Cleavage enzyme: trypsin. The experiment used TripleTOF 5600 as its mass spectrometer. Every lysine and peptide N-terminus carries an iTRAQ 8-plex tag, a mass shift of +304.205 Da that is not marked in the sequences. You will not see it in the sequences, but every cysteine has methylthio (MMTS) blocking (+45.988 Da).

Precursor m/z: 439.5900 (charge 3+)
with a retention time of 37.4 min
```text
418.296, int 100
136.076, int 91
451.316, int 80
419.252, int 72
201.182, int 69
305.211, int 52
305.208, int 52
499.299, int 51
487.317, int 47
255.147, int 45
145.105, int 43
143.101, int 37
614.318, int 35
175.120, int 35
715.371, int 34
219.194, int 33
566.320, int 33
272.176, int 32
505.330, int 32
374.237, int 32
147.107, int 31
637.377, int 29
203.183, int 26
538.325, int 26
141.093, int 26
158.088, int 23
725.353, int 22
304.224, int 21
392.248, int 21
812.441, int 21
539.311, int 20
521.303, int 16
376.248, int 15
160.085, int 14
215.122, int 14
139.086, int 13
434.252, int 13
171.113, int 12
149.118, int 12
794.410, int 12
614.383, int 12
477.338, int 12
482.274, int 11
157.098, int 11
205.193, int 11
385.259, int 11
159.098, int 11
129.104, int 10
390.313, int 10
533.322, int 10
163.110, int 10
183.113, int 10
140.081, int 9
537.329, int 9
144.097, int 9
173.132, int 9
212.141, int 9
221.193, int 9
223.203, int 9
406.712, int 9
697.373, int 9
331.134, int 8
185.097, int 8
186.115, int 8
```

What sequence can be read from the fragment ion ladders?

Neutral precursor mass: 1315.748 Da, from m/z 439.5900 at charge 3+.

The y series is read from the C-terminus and starts from water plus a proton (19.018):
y1 175.120: +156.102 = R
y2 272.176: +97.056 = P
y3 385.259: +113.083 = L/I
y4 499.299: +114.040 = N
y5 614.318: +115.019 = D
y6 715.371: +101.053 = T
y7 812.441: +97.070 = P
Final y -> MH+: 504.31 = tentatively L/I + S, or T + V, after taking off the terminal +304.21, order unknown

The b-ion series, read from the N-terminus, with a start of 1.007 (one proton):
b1 418.296: +417.289 = L/I with the terminal +304.21
b2 505.330: +87.034 = S

The peptide matched here is LSPTDNLPR; its mass is calculated as 1315.740 Da. The mass differences alone cannot distinguish L from I.

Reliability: 0.90
Matched peaks:
ion	m/z
y1+	175.120
y2-NH3+	255.147
y2+	272.176
whole tag	305.211
y3+	385.259
y7++	406.712
b1+	418.296
a2+	477.338
y4-NH3+	482.274
b2-H2O+	487.317
y4+	499.299
b2+	505.330
y5+	614.318
y6-H2O+	697.373
y6+	715.371
y7-H2O+	794.410
y7+	812.441